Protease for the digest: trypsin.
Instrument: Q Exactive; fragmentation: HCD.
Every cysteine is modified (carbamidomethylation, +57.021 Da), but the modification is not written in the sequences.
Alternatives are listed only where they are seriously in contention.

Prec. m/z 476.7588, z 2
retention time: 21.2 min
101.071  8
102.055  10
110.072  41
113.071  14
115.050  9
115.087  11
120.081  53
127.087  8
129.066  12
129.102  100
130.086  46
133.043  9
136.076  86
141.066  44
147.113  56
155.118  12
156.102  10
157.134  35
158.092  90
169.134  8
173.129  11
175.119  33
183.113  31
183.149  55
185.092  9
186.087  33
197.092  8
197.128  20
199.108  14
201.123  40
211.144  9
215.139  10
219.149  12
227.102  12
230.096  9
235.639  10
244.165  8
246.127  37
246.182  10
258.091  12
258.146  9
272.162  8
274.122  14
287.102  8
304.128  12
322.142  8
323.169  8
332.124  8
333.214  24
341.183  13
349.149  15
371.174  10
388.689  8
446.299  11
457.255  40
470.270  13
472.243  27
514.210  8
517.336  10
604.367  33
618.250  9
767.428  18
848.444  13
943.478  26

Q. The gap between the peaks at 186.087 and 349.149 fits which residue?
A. It works out to 163.062, which fits tyrosine (Y) (residue mass 163.063).

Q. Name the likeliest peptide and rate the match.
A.
1. NAYSALSVK - firm

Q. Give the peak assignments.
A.
| m/z | ion |
|---|---|
| 147.113 | y1 |
| 246.182 | y2 |
| 333.214 | y3 |
| 446.299 | y4 |
| 517.336 | y5 |
| 604.367 | y6 |
| 767.428 | y7 |
| 186.087 | b2 |
| 349.149 | b3 |
| 129.102 | y1-H2O |
| 130.086 | y1-NH3 |
| 215.139 | y4-NH3^2 |
| 332.124 | b3-NH3 |
| 158.092 | a2 |
| 272.162 | internal SAL |
| 304.128 | internal AYS-H2O |
| 322.142 | internal AYS |
| 136.076 | Imm-Y |

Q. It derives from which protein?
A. Hemoglobin subunit beta-like (LOC106600318, A0ABM3EZG2), residues 84 to 92 (not unique: other genes encoding it, 1).

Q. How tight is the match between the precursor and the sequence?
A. The m/z should be 476.7585 in theory, so the error is +0.5 ppm.